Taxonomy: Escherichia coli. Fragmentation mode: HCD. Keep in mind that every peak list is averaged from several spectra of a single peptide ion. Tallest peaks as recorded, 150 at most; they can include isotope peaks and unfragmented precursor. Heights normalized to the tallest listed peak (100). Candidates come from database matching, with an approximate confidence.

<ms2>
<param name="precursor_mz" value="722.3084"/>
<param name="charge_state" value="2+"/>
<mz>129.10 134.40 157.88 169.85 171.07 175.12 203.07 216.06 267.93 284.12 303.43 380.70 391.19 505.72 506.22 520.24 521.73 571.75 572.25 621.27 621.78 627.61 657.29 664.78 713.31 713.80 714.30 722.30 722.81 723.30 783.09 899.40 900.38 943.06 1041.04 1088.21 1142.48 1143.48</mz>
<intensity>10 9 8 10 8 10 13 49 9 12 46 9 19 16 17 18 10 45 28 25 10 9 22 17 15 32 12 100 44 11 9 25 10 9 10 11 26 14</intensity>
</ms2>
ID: DSVS(fo)QNQHESER, probability 99%
Elemental formula: C55H86N20O26
Order taken from the database: S4-Q5, N6-Q7, S10-E11
Assignments: 175.12 y1, 203.07 b2, 284.12 b3-H2O, 391.19 y3, 505.72 y8-NH3++, 506.22 y8-NH3++ isotope, 520.24 y4, 571.75 y9++, 572.25 y9++ isotope, 621.27 y10++, 621.78 y10++ isotope, 657.29 y5, 664.78 y11++, 713.31 precursor-H2O++, 713.80 precursor-NH3++, 714.30 precursor-NH3++ isotope, 722.30 precursor++, 722.81 precursor++ isotope, 723.30 precursor++ 2nd isotope, 899.40 y7, 1142.48 y9, 1143.48 y9 isotope